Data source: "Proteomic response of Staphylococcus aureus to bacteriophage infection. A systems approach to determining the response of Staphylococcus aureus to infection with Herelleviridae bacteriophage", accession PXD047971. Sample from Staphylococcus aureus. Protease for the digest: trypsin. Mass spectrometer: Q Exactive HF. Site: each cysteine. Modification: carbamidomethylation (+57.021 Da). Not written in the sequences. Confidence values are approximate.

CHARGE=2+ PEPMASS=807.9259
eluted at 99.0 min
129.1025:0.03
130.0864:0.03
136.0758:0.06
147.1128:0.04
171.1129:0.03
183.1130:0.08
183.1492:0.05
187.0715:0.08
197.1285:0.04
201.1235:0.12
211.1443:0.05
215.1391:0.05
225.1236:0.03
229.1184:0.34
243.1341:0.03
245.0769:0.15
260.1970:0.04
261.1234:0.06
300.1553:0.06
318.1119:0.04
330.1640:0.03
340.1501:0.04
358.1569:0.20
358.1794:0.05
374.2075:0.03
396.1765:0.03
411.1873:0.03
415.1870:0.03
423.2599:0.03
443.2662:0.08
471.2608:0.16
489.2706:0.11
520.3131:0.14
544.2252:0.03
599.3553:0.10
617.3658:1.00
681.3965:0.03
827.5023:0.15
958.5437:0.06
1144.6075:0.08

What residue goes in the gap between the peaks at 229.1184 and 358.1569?
Here the gap is 129.0385, a match for glutamate (E) with its residue mass of 129.0426.

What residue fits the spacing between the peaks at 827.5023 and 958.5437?
It works out to 131.0414, which fits methionine (M) (residue mass 131.0405).

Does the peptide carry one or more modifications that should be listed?
No, none to report.

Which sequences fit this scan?
LDELGEMPLPPYIK (0.99)

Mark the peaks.
| m/z | ion |
|---|---|
| 617.3658 | y5 |
| 229.1184 | b2 |
| 358.1569 | b3 |
| 471.2608 | y8-NH3²⁺ |
| 245.0769 | internal DE |
| 827.5023 | y7 |
| 520.3131 | y4 |
| 201.1235 | a2 |
| 187.0715 | internal GE |
| 1144.6075 | y10 |
| 300.1553 | internal ELG |
| 136.0758 | imm Y |
| 261.1234 | internal PY |
| 958.5437 | y8 |
| 215.1391 | internal EL-CO |
| 183.1492 | internal PL-CO |
| 211.1443 | internal PL |
| 260.1970 | y2 |
| 318.1119 | internal GEM |
| 147.1128 | y1 |
| 340.1501 | b3-H2O |
| 681.3965 | internal PLPPYI |
| 423.2599 | y3 |
| 171.1129 | internal LG |
| 330.1640 | a3 |
| 243.1341 | internal EL |
| 225.1236 | internal EL-H2O |
| 374.2075 | internal PYI |
| 129.1025 | y1-H2O |
| 130.0864 | y1-NH3 |

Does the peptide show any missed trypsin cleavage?
None present.